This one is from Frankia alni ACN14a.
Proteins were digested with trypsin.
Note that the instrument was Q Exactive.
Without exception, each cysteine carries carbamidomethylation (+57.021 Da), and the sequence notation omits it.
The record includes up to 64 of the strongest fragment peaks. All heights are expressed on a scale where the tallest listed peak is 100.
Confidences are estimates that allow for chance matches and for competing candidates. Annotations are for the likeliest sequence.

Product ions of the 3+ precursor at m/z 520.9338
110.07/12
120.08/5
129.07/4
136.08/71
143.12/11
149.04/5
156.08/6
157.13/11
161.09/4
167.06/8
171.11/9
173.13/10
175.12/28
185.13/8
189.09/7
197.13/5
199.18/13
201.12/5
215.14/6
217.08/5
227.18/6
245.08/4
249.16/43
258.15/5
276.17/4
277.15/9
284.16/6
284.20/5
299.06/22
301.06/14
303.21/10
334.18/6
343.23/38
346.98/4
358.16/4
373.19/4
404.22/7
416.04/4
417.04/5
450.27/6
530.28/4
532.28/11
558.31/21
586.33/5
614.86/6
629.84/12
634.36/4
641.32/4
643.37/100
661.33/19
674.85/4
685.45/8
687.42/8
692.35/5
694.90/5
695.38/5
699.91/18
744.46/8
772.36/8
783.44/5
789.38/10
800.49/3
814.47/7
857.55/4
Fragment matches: y1 = 175.12 | y2 = 276.17 | y3 = 404.22 | y4 = 532.28 | y5 = 661.33 | y6 = 789.38 | b2 = 189.09 | b5 = 530.28 | y6-17 = 772.36 | b3-18 = 284.16 | b6-18 = 641.32 | a2 = 161.09
Putative IDs:
#1 TSLLDELQEQQTR (confidence 0.99)
Modifications: none | Bond coverage: 8 of 12 | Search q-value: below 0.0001 | From protein: Glutathionylspermidine synthase pre-ATP-grasp-like domain-containing protein (FRAAL4660, Q0RGT4) | Residues: 336-348 | Residues whose order the peaks leave open: T1-S2, L3-D5, E6-L7